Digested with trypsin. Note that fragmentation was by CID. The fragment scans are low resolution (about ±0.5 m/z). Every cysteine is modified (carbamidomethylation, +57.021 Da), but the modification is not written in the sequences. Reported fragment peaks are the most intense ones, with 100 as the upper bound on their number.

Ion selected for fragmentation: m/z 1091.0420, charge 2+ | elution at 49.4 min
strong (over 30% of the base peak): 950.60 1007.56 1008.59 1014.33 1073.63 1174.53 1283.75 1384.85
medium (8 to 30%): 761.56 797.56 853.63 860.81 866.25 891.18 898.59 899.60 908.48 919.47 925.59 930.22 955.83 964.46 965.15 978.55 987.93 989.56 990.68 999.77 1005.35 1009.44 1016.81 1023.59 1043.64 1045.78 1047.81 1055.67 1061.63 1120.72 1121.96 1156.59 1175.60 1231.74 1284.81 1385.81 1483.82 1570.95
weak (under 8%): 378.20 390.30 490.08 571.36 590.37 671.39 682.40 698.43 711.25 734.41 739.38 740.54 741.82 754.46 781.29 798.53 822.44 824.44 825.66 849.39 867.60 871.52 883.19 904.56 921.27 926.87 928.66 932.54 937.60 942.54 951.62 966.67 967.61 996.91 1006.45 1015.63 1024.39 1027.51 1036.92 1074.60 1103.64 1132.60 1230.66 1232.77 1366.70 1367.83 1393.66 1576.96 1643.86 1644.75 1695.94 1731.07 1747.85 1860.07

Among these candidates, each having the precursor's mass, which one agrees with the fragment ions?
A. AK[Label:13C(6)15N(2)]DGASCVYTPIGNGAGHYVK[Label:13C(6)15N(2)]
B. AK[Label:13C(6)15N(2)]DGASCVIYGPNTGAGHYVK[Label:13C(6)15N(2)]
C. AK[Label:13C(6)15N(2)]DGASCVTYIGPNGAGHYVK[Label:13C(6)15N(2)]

C; AK[Label:13C(6)15N(2)]DGASCVTYIGPNGAGHYVK[Label:13C(6)15N(2)]. For the b and y ions, the match counts are 21 for A, 19 for B and 26 for C.

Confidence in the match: very high
Labelled peaks: 682.40 = y6, 698.43 = b7, 739.38 = y7, 740.54 = y7 iso1, 797.56 = b8, 798.53 = b8 iso1, 853.63 = y8, 866.25 = y16++, 898.59 = b9, 930.22 = y18++, 932.54 = y9-H2O, 950.60 = y9, 951.62 = y9 iso1, 978.55 = y19-H2O++, 989.56 = y10-H2O, 1007.56 = y10, 1008.59 = y10 iso1, 1014.33 = b20++, 1043.64 = b10-H2O, 1055.67 = y20++, 1061.63 = b10, 1103.64 = y11-NH3, 1120.72 = y11, 1156.59 = b11-H2O, 1174.53 = b11, 1175.60 = b11 iso1, 1231.74 = b12, 1232.77 = b12 iso1, 1283.75 = y12, 1284.81 = y12 iso1, 1366.70 = y13-H2O, 1367.83 = y13-NH3, 1384.85 = y13, 1385.81 = y13 iso1, 1483.82 = y14, 1570.95 = b16, 1643.86 = y15, 1644.75 = y15 iso1, 1731.07 = y16, 1747.85 = b18-NH3